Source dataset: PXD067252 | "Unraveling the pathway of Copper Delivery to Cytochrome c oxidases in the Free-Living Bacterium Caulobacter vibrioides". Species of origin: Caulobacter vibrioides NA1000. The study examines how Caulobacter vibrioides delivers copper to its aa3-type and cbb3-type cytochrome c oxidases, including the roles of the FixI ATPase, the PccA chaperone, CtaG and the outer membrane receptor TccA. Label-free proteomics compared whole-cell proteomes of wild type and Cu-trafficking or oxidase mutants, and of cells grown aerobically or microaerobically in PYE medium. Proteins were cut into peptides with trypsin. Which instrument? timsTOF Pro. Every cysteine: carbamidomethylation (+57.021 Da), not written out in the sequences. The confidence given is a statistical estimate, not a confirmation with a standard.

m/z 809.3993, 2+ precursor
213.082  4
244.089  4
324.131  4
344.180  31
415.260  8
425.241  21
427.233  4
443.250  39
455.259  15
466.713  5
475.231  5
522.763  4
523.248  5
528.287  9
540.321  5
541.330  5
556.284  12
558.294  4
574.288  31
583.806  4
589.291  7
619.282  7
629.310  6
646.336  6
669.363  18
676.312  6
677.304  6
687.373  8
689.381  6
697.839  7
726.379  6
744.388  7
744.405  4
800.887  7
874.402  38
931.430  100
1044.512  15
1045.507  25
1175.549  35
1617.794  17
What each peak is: 619.282 -> y(6), 676.312 -> y(7), 874.402 -> y(9), 931.430 -> y(10), 1044.512 -> y(11), 522.763 -> y(11)^2+, 1175.549 -> y(12), 344.180 -> b(3), 443.250 -> b(4), 574.288 -> b(5), 687.373 -> b(6), 744.388 -> b(7), 629.310 -> y(13)-17^2+, 425.241 -> b(4)-18, 556.284 -> b(5)-18, 669.363 -> b(6)-18, 726.379 -> b(7)-18, 800.887 -> precursor-17^2+, 1617.794 -> precursor
Suggested sequence: ETLVMLGPTGGQGSDR, high
Calculated monoisotopic mass: 1616.7828 Da
Mass error: +0.8 ppm
Share of listed intensity explained: 74%
Bonds covered: 7 of 15
Source protein: Acetyltransferase (CCNA_02292, A0A0H3CA20)
Location: 97-112
Organism: Caulobacter vibrioides
Precursor neutral mass: 1616.784 Da